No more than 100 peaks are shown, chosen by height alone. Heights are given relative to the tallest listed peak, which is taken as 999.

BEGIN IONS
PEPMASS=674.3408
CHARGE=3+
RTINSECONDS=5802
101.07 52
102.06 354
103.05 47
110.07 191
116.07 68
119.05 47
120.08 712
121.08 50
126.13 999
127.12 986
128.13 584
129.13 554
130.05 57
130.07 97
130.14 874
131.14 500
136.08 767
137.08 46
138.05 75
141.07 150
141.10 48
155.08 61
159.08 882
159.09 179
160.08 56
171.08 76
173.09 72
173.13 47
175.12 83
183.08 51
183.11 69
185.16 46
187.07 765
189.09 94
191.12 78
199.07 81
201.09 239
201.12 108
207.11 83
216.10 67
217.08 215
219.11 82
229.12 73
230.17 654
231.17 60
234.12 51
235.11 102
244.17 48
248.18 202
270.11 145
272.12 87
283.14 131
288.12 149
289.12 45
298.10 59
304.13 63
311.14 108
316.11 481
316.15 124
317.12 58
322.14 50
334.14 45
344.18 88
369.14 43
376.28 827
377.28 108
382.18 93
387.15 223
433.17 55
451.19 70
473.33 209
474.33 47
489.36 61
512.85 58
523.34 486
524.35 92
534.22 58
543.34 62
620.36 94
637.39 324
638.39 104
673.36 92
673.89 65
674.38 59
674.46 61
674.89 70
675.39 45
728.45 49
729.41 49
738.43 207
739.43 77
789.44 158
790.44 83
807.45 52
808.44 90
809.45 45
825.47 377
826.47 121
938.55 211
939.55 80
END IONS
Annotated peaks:
376.28  y1 +K(tmt)
523.34  y2 +F
637.39  y3 +N
738.43  y4 +T
825.47  y5 +S
938.55  y6 +L
187.07  b2 +DA
316.11  b3 +E
387.15  b4 +A
534.22  b5 +F
620.36  y3-NH3
807.45  y5-H2O
808.44  y5-NH3
298.10  b3-H2O
369.14  b4-H2O
159.08  a2
288.12  a3
171.08  internal ST-H2O
173.09  internal AE-CO
173.13  internal LS-CO
183.08  internal AE-H2O
183.11  internal LS-H2O
189.09  internal ST
191.12  internal AF-CO
199.07  internal SE-H2O
201.09  internal AE
201.12  internal LS
207.11  internal YA-CO
216.10  internal TN
217.08  internal SE
219.11  internal AF
229.12  internal EV
235.11  internal YA
272.12  internal AEA
283.14  internal FY-CO
304.13  internal YAS-H2O
311.14  internal FY
316.15  internal SEV
322.14  internal YAS
382.18  internal AFY
102.06  E immonium
120.08  F immonium
136.08  Y immonium
230.17  intact tag
126.13  tag reporter
127.12  tag reporter
128.13  tag reporter
129.13  tag reporter
130.14  tag reporter
131.14  tag reporter
121.08  F immonium isotope
137.08  Y immonium isotope
160.08  a2 isotope
231.17  intact tag isotope
289.12  a3 isotope
317.12  b3 isotope
377.28  y1 isotope
524.35  y2 isotope
638.39  y3 isotope
739.43  y4 isotope
809.45  y5-NH3 isotope
826.47  y5 isotope
939.55  y6 isotope
Proposed peptide: DAEAFYASEVLSTNFK(tmt) [0.99]
Mods: a TMT 6/10/11-plex tag on K16
Elemental formula: C89[13C]4H138N19[15N]O30
Calculated mass: 2019.9992 Da
Explained intensity: 83%
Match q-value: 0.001
Neutral mass: 2020.001 Da

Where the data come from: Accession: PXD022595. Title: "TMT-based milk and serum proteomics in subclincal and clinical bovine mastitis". In terms of species, the sample is from Bos taurus. Enzyme: trypsin. Data were collected on Q Exactive.